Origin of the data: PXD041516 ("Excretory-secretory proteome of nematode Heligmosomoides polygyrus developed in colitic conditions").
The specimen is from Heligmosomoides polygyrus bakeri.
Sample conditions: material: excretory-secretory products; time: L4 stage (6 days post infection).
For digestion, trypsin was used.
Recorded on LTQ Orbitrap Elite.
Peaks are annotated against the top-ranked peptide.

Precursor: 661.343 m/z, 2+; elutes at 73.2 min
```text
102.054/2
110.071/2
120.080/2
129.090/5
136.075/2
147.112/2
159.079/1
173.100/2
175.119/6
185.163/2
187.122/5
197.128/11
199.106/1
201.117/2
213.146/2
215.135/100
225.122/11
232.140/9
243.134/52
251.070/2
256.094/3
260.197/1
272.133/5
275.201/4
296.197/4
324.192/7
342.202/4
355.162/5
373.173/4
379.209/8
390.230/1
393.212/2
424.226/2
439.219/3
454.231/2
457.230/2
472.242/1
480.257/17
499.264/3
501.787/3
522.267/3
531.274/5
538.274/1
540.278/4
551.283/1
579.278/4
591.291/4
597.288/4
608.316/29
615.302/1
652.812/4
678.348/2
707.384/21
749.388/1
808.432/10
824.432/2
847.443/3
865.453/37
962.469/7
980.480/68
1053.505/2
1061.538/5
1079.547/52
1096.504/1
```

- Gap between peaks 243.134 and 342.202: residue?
  With a residue mass of 99.068, valine (V) matches the gap of 99.068.

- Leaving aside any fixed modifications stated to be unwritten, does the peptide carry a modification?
  None.

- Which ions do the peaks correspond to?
  y9 980.48, b2 243.13, y10 1079.55, y8 865.45, y5 608.32, y6 707.38, y4 480.26, b2-H2O 225.12, y7 808.43, y2 232.14, y3 379.21, b3-H2O 324.19, y9-H2O 962.47, y1 175.12, y10-H2O(2+) 531.27, y10-H2O 1061.54, b6-H2O 597.29, b3 342.20, int VDGT 373.17, y5-NH3 591.29, y10(2+) 540.28, y8-H2O 847.44, b4-H2O 439.22, y8-H2O(2+) 424.23, immonium F 120.08, b4 457.23, a1 102.05, b6 615.30

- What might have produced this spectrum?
  EIVDGTVQTFGR
ID confidence: 99%

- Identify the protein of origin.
  HTH_48 domain-containing protein (HPBE_LOCUS15560, A0A183G2M0), residues 28 to 39; it is shared, with other genes numbering 1.

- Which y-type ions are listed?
  y1, y2, y3, y4, y5, y6, y7, y8, y9 and y10.

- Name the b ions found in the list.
  b2, b3, b4 and b6.

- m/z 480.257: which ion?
  Ion y4 is the peak at m/z 480.257: the last 4 residues (TFGR), charge 1+.